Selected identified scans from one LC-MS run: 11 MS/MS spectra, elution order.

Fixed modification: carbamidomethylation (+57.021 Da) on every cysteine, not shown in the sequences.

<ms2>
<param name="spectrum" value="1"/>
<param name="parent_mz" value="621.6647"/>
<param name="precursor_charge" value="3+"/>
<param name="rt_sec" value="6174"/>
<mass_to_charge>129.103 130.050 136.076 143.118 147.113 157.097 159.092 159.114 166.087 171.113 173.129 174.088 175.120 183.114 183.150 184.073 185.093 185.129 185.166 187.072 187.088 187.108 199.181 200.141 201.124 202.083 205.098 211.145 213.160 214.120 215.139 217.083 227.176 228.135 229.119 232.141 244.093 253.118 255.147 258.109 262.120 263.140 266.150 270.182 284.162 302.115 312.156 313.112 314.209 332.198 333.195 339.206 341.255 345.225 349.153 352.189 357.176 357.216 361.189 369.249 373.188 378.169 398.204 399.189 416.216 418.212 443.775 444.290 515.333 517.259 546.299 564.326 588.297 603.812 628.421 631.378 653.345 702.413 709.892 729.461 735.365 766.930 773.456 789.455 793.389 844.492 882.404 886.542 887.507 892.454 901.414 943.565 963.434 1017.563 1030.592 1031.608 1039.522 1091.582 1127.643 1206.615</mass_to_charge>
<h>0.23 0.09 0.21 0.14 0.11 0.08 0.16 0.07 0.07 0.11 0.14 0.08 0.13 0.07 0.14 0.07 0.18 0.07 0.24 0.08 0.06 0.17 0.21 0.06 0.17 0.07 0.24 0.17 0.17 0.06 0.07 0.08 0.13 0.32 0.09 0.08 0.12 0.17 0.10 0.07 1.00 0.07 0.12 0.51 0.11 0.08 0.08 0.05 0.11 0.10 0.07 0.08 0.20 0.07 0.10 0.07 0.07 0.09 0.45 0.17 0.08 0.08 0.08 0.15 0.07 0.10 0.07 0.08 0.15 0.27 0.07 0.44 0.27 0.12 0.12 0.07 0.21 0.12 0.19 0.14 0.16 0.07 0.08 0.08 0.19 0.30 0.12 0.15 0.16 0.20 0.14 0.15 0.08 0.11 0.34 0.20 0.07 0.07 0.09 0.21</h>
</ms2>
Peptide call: GGESLLVDGFNAANELKK selected as M+1
Estimated probability: 90%
Formula: C81H132N22O28
Explained intensity: 13%
Peaks accounted for: 129.103 y1-H2O | 147.113 y1 | 244.093 b3 | 313.112 b4-H2O | 546.299 y10²⁺ | 603.812 y11²⁺ | 631.378 y5 | 653.345 y12²⁺ | 702.413 y6 | 709.892 y13²⁺ | 773.456 y7 | 887.507 y8 | 1091.582 y10 | 1206.615 y11

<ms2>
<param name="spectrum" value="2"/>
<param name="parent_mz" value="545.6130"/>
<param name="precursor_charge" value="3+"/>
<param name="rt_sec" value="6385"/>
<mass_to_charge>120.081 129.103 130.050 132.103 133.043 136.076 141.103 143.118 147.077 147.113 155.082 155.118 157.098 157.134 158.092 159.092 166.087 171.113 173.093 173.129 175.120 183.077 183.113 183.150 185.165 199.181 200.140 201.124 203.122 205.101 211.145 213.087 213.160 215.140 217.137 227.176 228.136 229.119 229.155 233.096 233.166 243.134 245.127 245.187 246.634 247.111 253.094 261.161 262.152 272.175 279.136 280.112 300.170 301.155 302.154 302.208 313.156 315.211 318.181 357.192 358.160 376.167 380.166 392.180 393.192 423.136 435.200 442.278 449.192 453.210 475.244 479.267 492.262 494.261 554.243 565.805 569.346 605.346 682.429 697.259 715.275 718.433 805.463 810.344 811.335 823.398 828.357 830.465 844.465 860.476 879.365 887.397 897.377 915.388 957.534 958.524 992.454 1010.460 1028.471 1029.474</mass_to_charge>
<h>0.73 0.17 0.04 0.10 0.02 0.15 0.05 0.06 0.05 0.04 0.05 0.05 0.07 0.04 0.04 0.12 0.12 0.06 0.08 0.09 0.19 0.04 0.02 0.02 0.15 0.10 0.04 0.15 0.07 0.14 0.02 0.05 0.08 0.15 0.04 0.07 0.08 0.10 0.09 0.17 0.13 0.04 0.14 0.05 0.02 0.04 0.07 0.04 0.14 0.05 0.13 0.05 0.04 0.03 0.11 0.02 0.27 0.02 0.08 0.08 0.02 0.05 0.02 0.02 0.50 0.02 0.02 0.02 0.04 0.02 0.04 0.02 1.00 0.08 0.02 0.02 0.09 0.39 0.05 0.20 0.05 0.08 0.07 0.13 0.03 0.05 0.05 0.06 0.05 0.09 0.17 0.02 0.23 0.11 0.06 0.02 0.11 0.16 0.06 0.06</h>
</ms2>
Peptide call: EAFDHDISLIVMSR selected as M+2
Estimated probability: 99%
Formula: C71H113N19O23S
Explained intensity: 55%
Peaks accounted for: 120.081 immonium F | 158.092 y1-NH3 | 173.093 a2 | 173.129 IS-CO internal | 175.120 y1 | 183.077 b2-H2O | 183.113 IS-H2O internal | 185.165 IV-CO internal | 199.181 LI-CO internal | 201.124 IS internal | 213.160 IV internal | 227.176 LI internal | 229.119 DI internal | 245.127 y2-NH3 | 246.634 y4²⁺ | 253.094 DH internal | 262.152 y2 | 376.167 y3-NH3 | 393.192 y3 | 449.192 b8-H2O²⁺ | 453.210 HDIS internal | 492.262 y4 | 605.346 y5 | 697.259 b6-H2O | 715.275 b6 | 718.433 y6 | 805.463 y7 | 810.344 b7-H2O | 828.357 b7 | 887.397 a8 | 897.377 b8-H2O | 915.388 b8 | 1010.460 b9-H2O | 1028.471 b9 | 1029.474 b9 isotope

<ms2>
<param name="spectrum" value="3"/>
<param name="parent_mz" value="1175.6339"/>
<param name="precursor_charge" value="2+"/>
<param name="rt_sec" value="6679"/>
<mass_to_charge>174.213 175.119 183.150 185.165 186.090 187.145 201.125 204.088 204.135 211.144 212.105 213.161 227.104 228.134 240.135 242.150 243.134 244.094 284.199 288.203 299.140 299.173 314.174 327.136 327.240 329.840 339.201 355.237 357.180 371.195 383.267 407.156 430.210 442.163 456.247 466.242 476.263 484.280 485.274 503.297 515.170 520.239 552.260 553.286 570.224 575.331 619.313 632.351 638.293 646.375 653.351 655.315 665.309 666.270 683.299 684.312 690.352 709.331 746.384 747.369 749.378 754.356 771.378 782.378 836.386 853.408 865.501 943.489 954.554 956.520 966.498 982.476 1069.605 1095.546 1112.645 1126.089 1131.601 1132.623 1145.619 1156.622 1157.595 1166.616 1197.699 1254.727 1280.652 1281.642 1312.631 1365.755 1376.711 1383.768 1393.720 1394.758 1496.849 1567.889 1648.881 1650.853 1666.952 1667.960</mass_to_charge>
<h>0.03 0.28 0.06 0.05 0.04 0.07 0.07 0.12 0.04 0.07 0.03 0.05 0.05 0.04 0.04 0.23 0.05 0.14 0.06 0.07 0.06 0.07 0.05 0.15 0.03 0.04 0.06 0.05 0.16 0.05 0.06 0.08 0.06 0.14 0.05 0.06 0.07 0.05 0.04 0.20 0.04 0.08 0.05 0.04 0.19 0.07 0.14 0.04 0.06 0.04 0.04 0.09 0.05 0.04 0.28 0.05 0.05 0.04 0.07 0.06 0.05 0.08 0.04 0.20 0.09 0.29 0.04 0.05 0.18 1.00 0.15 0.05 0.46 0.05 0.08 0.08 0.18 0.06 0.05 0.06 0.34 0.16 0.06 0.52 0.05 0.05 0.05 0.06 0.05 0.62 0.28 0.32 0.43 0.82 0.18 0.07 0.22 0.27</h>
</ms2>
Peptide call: YYDQLVAIEGKLPINESQIR selected as M+1
Estimated probability: 99%
Formula: C106H169N27O33
Explained intensity: 68%
Peaks accounted for: 175.119 y1 | 183.150 LP-CO internal | 185.165 LV-CO internal | 211.144 LP internal | 213.161 LV internal | 228.134 IN internal | 242.150 QL internal | 243.134 IE internal | 244.094 DQ internal | 284.199 LVA internal | 288.203 y2 | 299.140 a2 | 314.174 AIE internal | 327.136 b2 | 357.180 DQL internal | 371.195 AIEG internal | 407.156 YDQ internal | 442.163 b3 | 456.247 DQLV internal | 503.297 y4 | 520.239 YDQL internal | 570.224 b4 | 655.315 a5 | 666.270 b5-NH3 | 683.299 b5 | 746.384 y6 | 782.378 b6 | 836.386 b7-NH3 | 853.408 b7 | 954.554 y17²⁺ | 956.520 y8 | 966.498 b8 | 1069.605 y9 | 1095.546 b9 | 1166.616 p-NH3²⁺ | 1197.699 y10 | 1254.727 y11 | 1280.652 b11 | 1365.755 y12-H2O | 1376.711 b12-NH3 | 1383.768 y12 | 1496.849 y13 | 1567.889 y14 | 1666.952 y15 | 1667.960 y15 isotope

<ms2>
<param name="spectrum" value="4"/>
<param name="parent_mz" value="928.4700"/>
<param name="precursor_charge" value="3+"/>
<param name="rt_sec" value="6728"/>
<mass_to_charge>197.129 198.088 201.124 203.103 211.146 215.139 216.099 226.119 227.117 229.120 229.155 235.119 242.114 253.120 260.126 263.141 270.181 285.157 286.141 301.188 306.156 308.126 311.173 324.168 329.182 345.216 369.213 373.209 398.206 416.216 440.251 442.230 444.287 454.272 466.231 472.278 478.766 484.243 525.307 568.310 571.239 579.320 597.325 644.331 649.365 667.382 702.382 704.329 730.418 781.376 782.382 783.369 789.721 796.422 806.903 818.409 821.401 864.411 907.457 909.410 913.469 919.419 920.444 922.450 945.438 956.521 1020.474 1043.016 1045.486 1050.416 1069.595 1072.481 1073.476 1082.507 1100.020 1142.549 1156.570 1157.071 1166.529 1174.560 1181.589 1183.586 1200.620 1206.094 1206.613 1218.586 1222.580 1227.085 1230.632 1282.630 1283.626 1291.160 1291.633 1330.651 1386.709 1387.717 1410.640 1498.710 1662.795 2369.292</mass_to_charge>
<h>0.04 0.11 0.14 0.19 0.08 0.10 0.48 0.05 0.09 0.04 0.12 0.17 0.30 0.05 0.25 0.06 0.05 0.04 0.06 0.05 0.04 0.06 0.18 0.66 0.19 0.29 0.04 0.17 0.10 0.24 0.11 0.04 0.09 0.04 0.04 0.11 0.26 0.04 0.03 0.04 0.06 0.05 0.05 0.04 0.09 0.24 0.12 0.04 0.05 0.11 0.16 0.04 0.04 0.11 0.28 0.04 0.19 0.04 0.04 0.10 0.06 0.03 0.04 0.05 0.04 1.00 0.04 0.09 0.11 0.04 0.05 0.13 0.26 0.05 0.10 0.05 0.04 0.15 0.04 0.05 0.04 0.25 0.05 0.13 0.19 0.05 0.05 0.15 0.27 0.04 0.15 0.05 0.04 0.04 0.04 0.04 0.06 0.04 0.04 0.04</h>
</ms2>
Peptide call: NTLSPSFDEKFEWMIPEAQLKDR selected as M+2
Estimated probability: 90%
Formula: C125H189N31O39S
Explained intensity: 32%
Peaks accounted for: 198.088 b2-H2O | 216.099 b2 | 301.188 a3 | 311.173 b3-H2O | 329.182 b3 | 398.206 b4-H2O | 416.216 b4 | 442.230 EAQL internal | 478.766 y8²⁺ | 730.418 y6 | 956.521 y8 | 1069.595 y9 | 1174.560 y19-H2O²⁺ | 1183.586 y19²⁺ | 1200.620 y10 | 1218.586 y20-NH3²⁺ | 1227.085 y20²⁺ | 1283.626 y21²⁺ | 1386.709 y11 | 1387.717 y11 isotope | 1498.710 y12-NH3

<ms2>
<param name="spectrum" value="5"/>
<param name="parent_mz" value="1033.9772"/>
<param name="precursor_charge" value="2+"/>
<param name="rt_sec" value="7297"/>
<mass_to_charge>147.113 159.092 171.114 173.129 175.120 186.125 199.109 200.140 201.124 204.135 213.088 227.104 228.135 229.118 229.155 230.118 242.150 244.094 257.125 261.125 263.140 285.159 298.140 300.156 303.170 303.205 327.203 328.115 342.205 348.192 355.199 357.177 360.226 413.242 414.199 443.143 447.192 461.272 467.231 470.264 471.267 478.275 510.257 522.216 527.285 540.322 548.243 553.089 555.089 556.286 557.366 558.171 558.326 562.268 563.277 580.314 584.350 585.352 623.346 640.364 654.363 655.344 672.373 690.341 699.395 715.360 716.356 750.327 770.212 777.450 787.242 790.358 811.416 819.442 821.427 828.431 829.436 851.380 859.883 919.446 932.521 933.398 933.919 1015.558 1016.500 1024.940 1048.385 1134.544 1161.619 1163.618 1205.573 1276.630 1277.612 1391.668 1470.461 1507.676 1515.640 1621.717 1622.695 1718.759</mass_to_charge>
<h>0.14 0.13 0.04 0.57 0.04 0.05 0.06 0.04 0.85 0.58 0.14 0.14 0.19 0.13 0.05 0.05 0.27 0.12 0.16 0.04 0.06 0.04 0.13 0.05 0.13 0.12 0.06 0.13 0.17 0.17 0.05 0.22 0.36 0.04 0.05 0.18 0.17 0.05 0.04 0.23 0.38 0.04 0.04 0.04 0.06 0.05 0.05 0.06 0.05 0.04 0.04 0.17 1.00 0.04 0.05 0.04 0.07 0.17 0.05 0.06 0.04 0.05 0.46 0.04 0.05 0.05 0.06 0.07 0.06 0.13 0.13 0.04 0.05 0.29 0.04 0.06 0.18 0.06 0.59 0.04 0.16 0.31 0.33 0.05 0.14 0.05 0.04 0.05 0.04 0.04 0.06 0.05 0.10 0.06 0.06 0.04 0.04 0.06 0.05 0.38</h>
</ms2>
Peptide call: SLFPDDDDNDLFNPTGVGK selected as M+1
Estimated probability: 99%
Formula: C90H132N22O34
Explained intensity: 53%
Peaks accounted for: 147.113 y1 | 171.114 PT-CO internal | 173.129 a2 | 186.125 y2-H2O | 199.109 PT internal | 201.124 b2 | 204.135 y2 | 213.088 PD internal | 229.118 DL internal | 303.205 y3 | 328.115 PDD internal | 348.192 b3 | 355.199 PTGV internal | 360.226 y4 | 443.143 PDDD internal | 461.272 y5 | 540.322 y6-H2O | 558.171 PDDDD internal | 558.326 y6 | 654.363 y7-H2O | 655.344 y7-NH3 | 672.373 y7 | 819.442 y8 | 851.380 y16-NH3²⁺ | 859.883 y16²⁺ | 932.521 y9 | 1276.630 y12 | 1391.668 y13 | 1621.717 y15 | 1718.759 y16

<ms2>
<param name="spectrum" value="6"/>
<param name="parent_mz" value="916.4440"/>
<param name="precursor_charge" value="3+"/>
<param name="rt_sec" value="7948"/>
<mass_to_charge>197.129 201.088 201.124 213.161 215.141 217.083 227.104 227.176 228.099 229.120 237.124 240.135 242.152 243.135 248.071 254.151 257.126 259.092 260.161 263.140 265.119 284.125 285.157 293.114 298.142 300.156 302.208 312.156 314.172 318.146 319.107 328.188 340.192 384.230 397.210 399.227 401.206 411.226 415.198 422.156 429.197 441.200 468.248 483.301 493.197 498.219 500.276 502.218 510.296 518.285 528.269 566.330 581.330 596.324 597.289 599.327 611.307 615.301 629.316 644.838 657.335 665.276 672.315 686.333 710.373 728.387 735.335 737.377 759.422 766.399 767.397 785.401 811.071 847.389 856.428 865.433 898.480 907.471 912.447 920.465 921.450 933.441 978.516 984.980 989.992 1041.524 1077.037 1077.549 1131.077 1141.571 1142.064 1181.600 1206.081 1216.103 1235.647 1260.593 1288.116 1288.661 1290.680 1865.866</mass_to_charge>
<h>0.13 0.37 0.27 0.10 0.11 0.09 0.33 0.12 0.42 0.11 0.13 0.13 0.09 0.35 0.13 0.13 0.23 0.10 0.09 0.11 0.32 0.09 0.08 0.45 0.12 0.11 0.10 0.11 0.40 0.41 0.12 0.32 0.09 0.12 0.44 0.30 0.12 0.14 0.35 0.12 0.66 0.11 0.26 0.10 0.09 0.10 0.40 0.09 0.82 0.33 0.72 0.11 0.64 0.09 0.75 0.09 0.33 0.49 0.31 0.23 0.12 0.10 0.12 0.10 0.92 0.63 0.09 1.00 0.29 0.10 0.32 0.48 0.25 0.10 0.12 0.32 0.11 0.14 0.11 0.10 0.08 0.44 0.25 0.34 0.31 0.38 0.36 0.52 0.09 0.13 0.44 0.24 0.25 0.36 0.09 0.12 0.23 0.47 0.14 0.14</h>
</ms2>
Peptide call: ATYEEALEQFEEAEKLQPNFFGR selected as M+1
Estimated probability: 99%
Formula: C124H180N30O41
Explained intensity: 20%
Peaks accounted for: 312.156 y5-NH3²⁺ | 318.146 b3-H2O | 644.838 y11-H2O²⁺ | 665.276 b6 | 737.377 y6 | 856.428 y14²⁺ | 865.433 y7 | 920.465 y15²⁺ | 978.516 y8 | 984.980 y16²⁺ | 1041.524 y17²⁺ | 1077.037 y18²⁺ | 1077.549 y18²⁺ isotope | 1141.571 y19²⁺ | 1142.064 y19²⁺ isotope | 1206.081 y20²⁺ | 1235.647 y10

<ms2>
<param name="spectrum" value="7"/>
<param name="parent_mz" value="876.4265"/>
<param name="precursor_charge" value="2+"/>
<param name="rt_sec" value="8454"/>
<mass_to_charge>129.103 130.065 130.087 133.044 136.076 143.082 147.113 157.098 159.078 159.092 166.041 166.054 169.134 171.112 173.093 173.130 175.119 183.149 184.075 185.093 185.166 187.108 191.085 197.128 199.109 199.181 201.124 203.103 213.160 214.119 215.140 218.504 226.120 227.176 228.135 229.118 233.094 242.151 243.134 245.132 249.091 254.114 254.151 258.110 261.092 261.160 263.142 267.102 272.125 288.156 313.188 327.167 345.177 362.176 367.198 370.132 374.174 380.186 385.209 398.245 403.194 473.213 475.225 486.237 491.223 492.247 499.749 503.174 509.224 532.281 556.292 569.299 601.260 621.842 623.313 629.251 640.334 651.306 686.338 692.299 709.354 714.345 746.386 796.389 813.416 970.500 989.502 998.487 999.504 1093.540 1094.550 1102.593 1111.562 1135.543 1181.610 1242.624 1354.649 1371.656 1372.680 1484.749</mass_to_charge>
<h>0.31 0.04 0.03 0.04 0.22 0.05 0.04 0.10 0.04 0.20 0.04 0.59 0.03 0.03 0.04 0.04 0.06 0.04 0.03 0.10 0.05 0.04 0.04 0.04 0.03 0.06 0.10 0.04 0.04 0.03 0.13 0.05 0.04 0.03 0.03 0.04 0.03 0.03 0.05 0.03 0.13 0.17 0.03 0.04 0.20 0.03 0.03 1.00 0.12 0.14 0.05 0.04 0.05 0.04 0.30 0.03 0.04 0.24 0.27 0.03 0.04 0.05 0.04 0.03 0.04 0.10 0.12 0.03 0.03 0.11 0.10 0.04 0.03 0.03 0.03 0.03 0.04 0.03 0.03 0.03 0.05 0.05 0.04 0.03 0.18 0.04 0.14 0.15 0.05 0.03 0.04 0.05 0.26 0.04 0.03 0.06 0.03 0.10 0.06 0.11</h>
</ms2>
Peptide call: KNENDIVNAIMELTM(ox) selected as M+1
Estimated probability: 99%
Formula: C72H123N19O27S2
Explained intensity: 51%
Peaks accounted for: 166.054 y1 | 185.166 IV-CO internal | 197.128 LT-H2O internal | 201.124 DI-CO internal | 203.103 y2-CH4SO | 213.160 IV internal | 214.119 VN internal | 215.140 LT internal | 226.120 b2-NH3 | 229.118 DI internal | 243.134 EL internal | 245.132 IM internal | 249.091 y2-H2O | 261.092 ME internal | 267.102 y2 | 362.176 y3-H2O | 374.174 IME internal | 380.186 y3 | 398.245 IVNA internal | 475.225 MELT internal | 486.237 b4 | 491.223 y4-H2O | 499.749 b9²⁺ | 509.224 y4 | 556.292 b10²⁺ | 601.260 b5 | 686.338 b12²⁺ | 714.345 b6 | 796.389 b7-NH3 | 813.416 b7 | 970.500 a9 | 998.487 b9 | 1094.550 b10-NH3 | 1111.562 b10 | 1242.624 b11 | 1354.649 b12-NH3 | 1371.656 b12 | 1484.749 b13

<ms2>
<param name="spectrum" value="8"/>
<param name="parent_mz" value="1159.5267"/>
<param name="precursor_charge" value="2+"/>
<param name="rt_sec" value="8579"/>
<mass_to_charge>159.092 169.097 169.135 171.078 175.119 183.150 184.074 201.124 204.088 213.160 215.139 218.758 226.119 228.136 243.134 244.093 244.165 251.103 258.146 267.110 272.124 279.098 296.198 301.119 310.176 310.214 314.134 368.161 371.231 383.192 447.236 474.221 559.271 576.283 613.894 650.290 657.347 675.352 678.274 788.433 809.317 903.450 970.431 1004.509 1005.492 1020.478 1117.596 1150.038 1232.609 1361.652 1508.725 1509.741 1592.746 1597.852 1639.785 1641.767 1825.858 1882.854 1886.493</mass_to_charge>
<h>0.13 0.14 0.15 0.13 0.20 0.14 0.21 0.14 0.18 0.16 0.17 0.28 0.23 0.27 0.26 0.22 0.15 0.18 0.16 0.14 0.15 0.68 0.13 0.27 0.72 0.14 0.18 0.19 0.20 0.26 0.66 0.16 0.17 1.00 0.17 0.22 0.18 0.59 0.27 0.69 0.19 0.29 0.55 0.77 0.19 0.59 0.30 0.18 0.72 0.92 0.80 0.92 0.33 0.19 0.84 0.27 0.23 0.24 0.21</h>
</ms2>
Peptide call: YDVGGGEMFEDLTDLVEHYK selected as M+1
Estimated probability: 99%
Formula: C103H149N23O36S
Explained intensity: 66%
Peaks accounted for: 213.160 LV internal | 215.139 LT internal | 244.093 GGE internal | 251.103 a2 | 267.110 EH internal | 272.124 DVG internal | 279.098 b2 | 310.176 y2 | 447.236 y3 | 576.283 y4 | 657.347 y5-H2O | 675.352 y5 | 678.274 b7 | 788.433 y6 | 809.317 b8 | 903.450 y7 | 970.431 y17²⁺ | 1004.509 y8 | 1117.596 y9 | 1150.038 p-H2O²⁺ | 1232.609 y10 | 1361.652 y11 | 1508.725 y12 | 1509.741 y12 isotope | 1639.785 y13 | 1825.858 y15 | 1882.854 y16

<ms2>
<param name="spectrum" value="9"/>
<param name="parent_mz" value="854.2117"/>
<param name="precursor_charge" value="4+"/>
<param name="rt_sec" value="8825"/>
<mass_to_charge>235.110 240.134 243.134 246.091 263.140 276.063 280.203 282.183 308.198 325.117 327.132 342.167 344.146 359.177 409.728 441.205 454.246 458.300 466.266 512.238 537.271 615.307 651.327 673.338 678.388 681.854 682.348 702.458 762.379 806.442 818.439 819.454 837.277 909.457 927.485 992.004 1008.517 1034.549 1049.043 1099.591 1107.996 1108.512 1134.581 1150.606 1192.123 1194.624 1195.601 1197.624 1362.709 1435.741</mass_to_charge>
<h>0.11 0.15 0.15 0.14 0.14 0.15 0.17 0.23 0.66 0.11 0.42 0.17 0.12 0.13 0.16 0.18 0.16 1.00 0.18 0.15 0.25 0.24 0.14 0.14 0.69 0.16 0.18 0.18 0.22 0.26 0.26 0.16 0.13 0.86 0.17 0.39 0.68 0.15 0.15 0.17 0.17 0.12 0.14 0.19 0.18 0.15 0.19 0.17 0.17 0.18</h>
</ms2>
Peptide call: NDPPIPLAIVDATIESELAQKYEVQGYPTLK selected as M+1
Estimated probability: 90%
Formula: C155H246N36O50
Explained intensity: 46%
Peaks accounted for: 282.183 PLA internal | 308.198 PPI internal | 327.132 b3 | 458.300 y4 | 537.271 b5 | 678.388 y6 | 806.442 y7 | 818.439 b8 | 819.454 y14²⁺ | 927.485 y16²⁺ | 992.004 y17²⁺ | 1034.549 y9 | 1099.591 b21-H2O²⁺ | 1134.581 y20²⁺ | 1192.123 y21²⁺ | 1197.624 y10 | 1435.741 y12-H2O

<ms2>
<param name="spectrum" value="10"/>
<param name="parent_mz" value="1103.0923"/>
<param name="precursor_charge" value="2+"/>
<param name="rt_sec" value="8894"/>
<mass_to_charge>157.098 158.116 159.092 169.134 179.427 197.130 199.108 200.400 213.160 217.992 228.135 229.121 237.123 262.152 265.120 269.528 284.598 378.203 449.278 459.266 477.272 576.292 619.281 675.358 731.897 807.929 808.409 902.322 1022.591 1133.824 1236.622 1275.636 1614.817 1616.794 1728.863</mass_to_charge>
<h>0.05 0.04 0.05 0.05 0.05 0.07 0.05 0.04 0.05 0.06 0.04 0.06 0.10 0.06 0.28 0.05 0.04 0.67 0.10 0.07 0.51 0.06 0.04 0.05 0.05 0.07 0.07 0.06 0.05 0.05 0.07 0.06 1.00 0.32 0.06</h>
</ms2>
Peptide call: TYLVIPELTQELEVWQSR selected as M+1
Estimated probability: 90%
Formula: C101H158N24O31
Explained intensity: 68%
Peaks accounted for: 159.092 immonium W | 213.160 LV internal | 237.123 a2 | 262.152 y2 | 265.120 b2 | 378.203 b3 | 449.278 a4 | 459.266 b4-H2O | 477.272 b4 | 576.292 y4 | 675.358 y5 | 1275.636 y10 | 1614.817 y13

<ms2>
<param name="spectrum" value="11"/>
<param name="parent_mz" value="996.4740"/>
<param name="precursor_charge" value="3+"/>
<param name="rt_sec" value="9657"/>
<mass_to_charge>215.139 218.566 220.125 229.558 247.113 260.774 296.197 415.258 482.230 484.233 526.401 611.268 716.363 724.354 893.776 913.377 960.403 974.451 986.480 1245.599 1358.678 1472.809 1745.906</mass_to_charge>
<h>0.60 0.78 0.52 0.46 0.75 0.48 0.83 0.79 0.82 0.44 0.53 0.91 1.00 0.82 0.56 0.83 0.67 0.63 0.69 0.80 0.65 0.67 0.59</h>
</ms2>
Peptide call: VTLTWDPPIDDGGMEIMQYVIEYDGK selected as M+2
Estimated probability: 90%
Formula: C134H201N29O44S2
Explained intensity: 50%
Peaks accounted for: 215.139 TL internal | 296.197 b3-H2O | 415.258 b4 | 482.230 y4 | 611.268 y5 | 716.363 b6 | 724.354 y6 | 986.480 y8 | 1245.599 y10 | 1358.678 y11

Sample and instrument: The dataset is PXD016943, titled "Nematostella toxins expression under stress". Sample origin: Nematostella vectensis. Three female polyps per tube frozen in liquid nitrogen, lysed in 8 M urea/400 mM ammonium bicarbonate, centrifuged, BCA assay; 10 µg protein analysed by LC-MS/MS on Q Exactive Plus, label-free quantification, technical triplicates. Sample conditions: material: whole polyps (3 females pooled); strain: North Carolina population; treatment: control (20 °C, normal conditions). Digestion enzyme: trypsin. The method of fragmentation was HCD.